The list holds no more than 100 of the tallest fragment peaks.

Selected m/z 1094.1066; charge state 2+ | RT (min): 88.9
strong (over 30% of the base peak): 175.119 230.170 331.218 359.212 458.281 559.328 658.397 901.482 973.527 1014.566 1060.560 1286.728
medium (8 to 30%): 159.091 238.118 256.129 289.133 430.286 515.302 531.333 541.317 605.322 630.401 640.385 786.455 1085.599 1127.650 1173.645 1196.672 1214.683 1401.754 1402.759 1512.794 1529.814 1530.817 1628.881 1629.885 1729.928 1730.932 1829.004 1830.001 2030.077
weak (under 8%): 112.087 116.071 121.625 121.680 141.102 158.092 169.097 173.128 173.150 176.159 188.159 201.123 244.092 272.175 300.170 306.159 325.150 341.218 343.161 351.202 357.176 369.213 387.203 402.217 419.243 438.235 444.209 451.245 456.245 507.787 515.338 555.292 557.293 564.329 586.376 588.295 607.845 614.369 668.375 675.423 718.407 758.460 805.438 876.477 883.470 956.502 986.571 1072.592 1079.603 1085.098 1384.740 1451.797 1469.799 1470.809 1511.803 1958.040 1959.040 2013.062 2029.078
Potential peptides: {"(tmt)-EVTVQDLLSPASIWLMR": "99%"}
Modified residues: a TMT 6/10/11-plex tag on the N-terminus
Elemental formula: C96[13C]4H164N23[15N]O28S
Calculated monoisotopic mass: 2186.1972 Da
Precursor error: +0.7 ppm
Matched intensity: 90%
Cleavages seen: 16 of 16
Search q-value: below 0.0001
Order not fixed by the main ion series: none
Interpreted peaks: immonium R-NH3 at 112.09, internal PA-CO at 141.10, y1-NH3 at 158.09, immonium W at 159.09, internal PA at 169.10, internal VT-CO at 173.13, y1 at 175.12, internal VT at 201.12, intact tag at 230.17, internal SPA-H2O at 238.12, internal QD at 244.09, internal SPA at 256.13, internal IW-CO at 272.18, y2-NH3 at 289.13, internal IW at 300.17, y2 at 306.16, a1 at 331.22, internal VQD at 343.16, internal QDL at 357.18, b1 at 359.21, internal LSPA at 369.21, internal SIW at 387.20, y3-NH3 at 402.22, y3 at 419.24, a2 at 430.29, internal TVQD at 444.21, internal VQDL at 456.25, b2 at 458.28, a3 at 531.33, b3-H2O at 541.32, internal PASIW at 555.29, b3 at 559.33, y4-NH3 at 588.30, y4 at 605.32, a4 at 630.40, b4-H2O at 640.39, b4 at 658.40, internal PASIWL at 668.38, y5 at 718.41, a5 at 758.46, b5 at 786.46, y6 at 805.44, y7 at 876.48, b6-H2O at 883.47, b6 at 901.48, y8-NH3 at 956.50, y8 at 973.53, a7 at 986.57, b7 at 1014.57, y9 at 1060.56, precursor-H2O++ at 1085.10, precursor-NH3++ at 1085.60, b8 at 1127.65, y10 at 1173.65, b9-H2O at 1196.67, b9 at 1214.68, y11 at 1286.73, y12-NH3 at 1384.74, y12 at 1401.75, y12 isotope at 1402.76, b12-H2O at 1451.80, b12 at 1469.80, b12 isotope at 1470.81, y13-H2O at 1511.80, y13-NH3 at 1512.79, y13 at 1529.81, y13 isotope at 1530.82, y14 at 1628.88, y14 isotope at 1629.89, y15 at 1729.93, y15 isotope at 1730.93, y16 at 1829.00, y16 isotope at 1830.00

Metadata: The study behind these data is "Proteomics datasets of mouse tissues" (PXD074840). The biological material was derived from Mus musculus. Enzyme: trypsin. Measured on Orbitrap Exploris 240 (HCD).